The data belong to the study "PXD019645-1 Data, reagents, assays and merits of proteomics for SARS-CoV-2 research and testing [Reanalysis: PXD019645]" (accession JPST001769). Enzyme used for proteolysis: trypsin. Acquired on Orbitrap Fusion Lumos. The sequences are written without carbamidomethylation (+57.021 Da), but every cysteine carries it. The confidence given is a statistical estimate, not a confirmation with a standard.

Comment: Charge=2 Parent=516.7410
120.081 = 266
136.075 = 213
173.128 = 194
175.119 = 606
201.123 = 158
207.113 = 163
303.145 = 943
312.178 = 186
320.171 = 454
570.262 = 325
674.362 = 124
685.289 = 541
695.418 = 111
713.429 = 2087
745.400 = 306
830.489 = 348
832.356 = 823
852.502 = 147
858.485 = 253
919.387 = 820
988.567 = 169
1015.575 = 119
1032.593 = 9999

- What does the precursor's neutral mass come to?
  With 1.00728 as the proton mass, (m/z − 1.00728) × 2 = 1031.467 Da.

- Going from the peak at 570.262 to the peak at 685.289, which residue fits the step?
  The residue matching the gap of 115.027 is aspartate (D), residue mass 115.027.

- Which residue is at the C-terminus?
  R, that is, arginine.

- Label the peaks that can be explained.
  * 175.12 = y1 +R
* 312.18 = y2 +H
* 570.26 = y4 +EE
* 685.29 = y5 +D
* 832.36 = y6 +F
* 919.39 = y7 +S
* 201.12 = b2 +LS
* 173.13 = a2
* 120.08 = imm(F)

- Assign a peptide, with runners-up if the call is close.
  LSFDEEHR (prob. 99%)

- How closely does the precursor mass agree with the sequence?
  The deviation from the calculated m/z of 516.7409 is +0.2 ppm.

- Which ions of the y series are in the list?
  y1, y2, y4, y5, y6 and y7.

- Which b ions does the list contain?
  b2.